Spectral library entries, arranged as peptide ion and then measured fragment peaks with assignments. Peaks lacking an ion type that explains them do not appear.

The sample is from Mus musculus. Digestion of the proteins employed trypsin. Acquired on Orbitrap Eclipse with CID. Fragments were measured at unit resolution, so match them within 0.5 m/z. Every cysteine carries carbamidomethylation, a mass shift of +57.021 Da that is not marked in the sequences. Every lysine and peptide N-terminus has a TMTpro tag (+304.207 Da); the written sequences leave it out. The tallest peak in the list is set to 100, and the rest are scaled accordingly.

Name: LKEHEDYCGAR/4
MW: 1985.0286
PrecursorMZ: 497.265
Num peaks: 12
303.3 11 y3
416.1 51 b5+++
426.0 13 b2++
454.5 100 b6+++
463.2 15 y4
490.5 56 b3++
559.1 37 b4++
623.4 4 b5++
626.5 33 y5
741.4 27 y6
742.3 7 y6 13C
870.4 19 y7
Reliability: 99%